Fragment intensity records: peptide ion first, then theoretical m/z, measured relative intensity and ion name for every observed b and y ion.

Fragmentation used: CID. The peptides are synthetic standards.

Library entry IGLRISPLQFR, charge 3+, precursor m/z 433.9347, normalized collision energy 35
593.856	100 [y10^2]
565.346	93 [y9^2]
508.804	75 [y8^2]
284.197	17 [b3]
369.237	13 [b7^2]
171.113	10 [b2]
425.779	6 [b8^2]
175.119	4 [y1]
330.695	3 [y5^2]
374.211	2 [y6^2]
489.808	2 [b9^2]
277.195	1 [b5^2]
640.414	1 [b6]
440.298	1 [b4]
322.187	1 [y2]
282.169	1 [y4^2]
737.467	1 [b7]
978.609	1 [b9]
660.383	1 [y5]
860.499	1 [y7]

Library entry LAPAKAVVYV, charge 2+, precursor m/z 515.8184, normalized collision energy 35
423.758	100 [y8^2]
846.508	9 [y8]
457.279	6 [b9^2]
750.487	5 [b8]
281.150	4 [y2]
185.128	2 [b2]
651.419	2 [b7]
913.551	2 [b9]
380.218	1 [y3]
459.276	1 [y9^2]
282.181	1 [b3]
678.419	1 [y6]
353.218	1 [b4]
749.456	1 [y7]
552.350	1 [b6]
479.286	1 [y4]
481.313	1 [b5]
550.324	1 [y5]
917.545	1 [y9]
375.747	1 [b8^2]
375.231	1 [y7^2]
326.213	1 [b7^2]

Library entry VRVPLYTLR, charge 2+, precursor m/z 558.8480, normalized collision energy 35
762.451	100 [y6]
861.519	72 [y7]
942.577	37 [b8]
256.177	32 [b2]
829.493	22 [b7]
728.445	21 [b6]
175.119	20 [y1]
552.314	12 [y4]
355.245	11 [b3]
381.729	10 [y6^2]
509.314	9 [y8^2]
565.382	8 [b5]
415.250	6 [b7^2]
288.203	6 [y2]
389.251	5 [y3]
665.398	5 [y5]
431.263	4 [y7^2]
471.792	3 [b8^2]
452.298	2 [b4]
364.726	2 [b6^2]
283.195	1 [b5^2]
333.203	1 [y5^2]
1017.620	1 [y8]

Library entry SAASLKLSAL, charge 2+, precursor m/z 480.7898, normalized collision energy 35
802.503	100 [y8]
731.466	76 [y7]
531.350	67 [y5]
829.478	50 [b9]
644.434	47 [y6]
758.441	46 [b8]
159.076	35 [b2]
401.755	32 [y8^2]
430.230	31 [b5]
230.114	28 [b3]
203.139	24 [y2]
317.146	21 [b4]
415.243	17 [b9^2]
671.409	17 [b7]
403.255	14 [y4]
558.325	10 [b6]
290.171	7 [y3]
322.721	3 [y6^2]
437.274	3 [y9^2]
366.237	3 [y7^2]
873.540	1 [y9]
266.179	1 [y5^2]

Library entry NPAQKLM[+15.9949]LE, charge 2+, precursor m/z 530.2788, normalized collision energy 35
456.752	100 [b8^2]
521.264	93 [y4]
473.257	70 [y8^2]
261.145	54 [y2]
777.417	36 [y6]
424.731	35 [y7^2]
799.413	34 [b7]
649.359	29 [y5]
848.455	23 [y7]
400.210	19 [b7^2]
212.103	17 [b2]
912.497	17 [b8]
411.199	14 [b4]
408.180	13 [y3]
283.140	13 [b3]
652.378	10 [b6]
539.294	3 [b5]
325.183	3 [y5^2]
389.212	3 [y6^2]
270.150	2 [b5^2]

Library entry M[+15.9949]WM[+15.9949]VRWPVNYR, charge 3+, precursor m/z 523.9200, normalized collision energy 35
618.819	100 [y9^2]
495.767	89 [y7^2]
545.301	63 [y8^2]
648.346	47 [y5]
481.157	37 [b3]
452.225	30 [y3]
711.859	28 [y10^2]
461.707	26 [b6^2]
324.677	19 [y5^2]
551.294	15 [y4]
368.667	11 [b5^2]
334.122	10 [b2]
510.233	9 [b7^2]
736.327	9 [b5]
580.226	6 [b4]
922.406	5 [b6]
834.426	5 [y6]
559.767	4 [b8^2]
276.150	3 [y4^2]
175.119	3 [y1]
338.182	2 [y2]
698.320	2 [b10^2]
616.789	1 [b9^2]
1118.527	1 [b8]

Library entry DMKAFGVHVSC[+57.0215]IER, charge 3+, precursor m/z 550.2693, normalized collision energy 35
701.867	100 [y12^2]
637.819	97 [y11^2]
664.308	86 [y5]
443.716	80 [b8^2]
763.377	53 [y6]
450.721	44 [y7^2]
602.301	33 [y10^2]
749.365	23 [b7]
528.766	18 [y9^2]
577.276	13 [y4]
446.207	12 [b4]
900.436	10 [y7]
737.844	9 [b13^2]
500.256	7 [y8^2]
593.275	6 [b5]
375.170	5 [b3]
375.186	5 [b7^2]
536.766	5 [b10^2]
886.424	5 [b8]
175.119	5 [y1]
417.246	4 [y3]
247.075	4 [b2]
650.297	3 [b6]
767.387	3 [y13^2]
616.781	3 [b11^2]
382.192	3 [y6^2]
304.162	3 [y2]
673.323	2 [b12^2]
1056.526	1 [y9]
209.126	1 [y3^2]
332.658	1 [y5^2]
985.492	1 [b9]
289.142	1 [y4^2]
297.141	1 [b5^2]
999.504	1 [y8]
1203.594	1 [y10]
188.088	1 [b3^2]
1072.524	1 [b10]
1274.631	1 [y11]
1345.639	1 [b12]
1232.555	1 [b11]